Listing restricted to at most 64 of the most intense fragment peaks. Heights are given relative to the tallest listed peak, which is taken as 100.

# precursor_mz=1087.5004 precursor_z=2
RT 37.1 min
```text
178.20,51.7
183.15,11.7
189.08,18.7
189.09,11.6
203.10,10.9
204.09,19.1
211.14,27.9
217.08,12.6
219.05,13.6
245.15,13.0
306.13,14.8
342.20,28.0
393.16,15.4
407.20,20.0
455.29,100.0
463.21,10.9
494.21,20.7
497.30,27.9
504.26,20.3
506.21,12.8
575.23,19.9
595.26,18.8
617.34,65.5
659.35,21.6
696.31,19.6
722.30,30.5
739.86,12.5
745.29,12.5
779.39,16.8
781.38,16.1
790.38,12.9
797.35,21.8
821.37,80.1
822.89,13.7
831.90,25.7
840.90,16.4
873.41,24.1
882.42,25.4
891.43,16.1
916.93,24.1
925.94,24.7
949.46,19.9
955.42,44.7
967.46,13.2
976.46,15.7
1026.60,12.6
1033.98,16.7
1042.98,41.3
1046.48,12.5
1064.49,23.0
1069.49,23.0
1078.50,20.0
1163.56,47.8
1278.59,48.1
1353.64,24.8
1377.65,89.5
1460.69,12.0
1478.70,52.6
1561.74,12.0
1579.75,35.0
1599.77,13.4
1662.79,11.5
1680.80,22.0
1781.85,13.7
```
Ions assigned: y3 (306.13) | y4 (393.16) | y5 (494.21) | y6 (595.26) | y7 (696.31) | y8 (797.35) | y13 (1353.64) | y15 (1599.77) | b5 (575.23) | b6 (722.30) | b7 (821.37) | b8 (949.46) | b9 (1064.49) | b10 (1163.56) | b11 (1278.59) | b12 (1377.65) | b13 (1478.70) | b13++ (739.86) | b14 (1579.75) | b14++ (790.38) | b15 (1680.80) | b15++ (840.90) | b16 (1781.85) | b16++ (891.43) | b19++ (1042.98) | b9-H2O (1046.48) | b13-H2O (1460.69) | b14-H2O (1561.74) | b14-H2O++ (781.38) | b15-H2O (1662.79) | b15-H2O++ (831.90) | b16-H2O++ (882.42) | b17-H2O++ (925.94) | b18-H2O++ (976.46) | b19-H2O++ (1033.98) | prec-H2O++ (1078.50) | TS internal (189.09) | TT internal (203.10) | TD internal (217.08)
Call: SDDKEFVKDVDVTTTTSTDA
Confidence: confident, 99%
Monoisotopic mass: 2172.9910 Da | Precursor error: -2.2 ppm | Intensity explained: 60% | Cleavages seen: 14 of 19 | From protein: Uncharacterized protein (LOC112276217, A0A2K1IJB6) | Residues: 567-586 | Observed mass: 2172.986 Da | Stretches of unproven order: S1-E5, T18-D19

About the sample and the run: Sample origin: Physcomitrium patens. Sample details: material: gametophore; extract: endogenous peptides. These are peptides measured without any protease digest. Tandem mass spectra were obtained on Q Exactive HF by means of HCD fragmentation.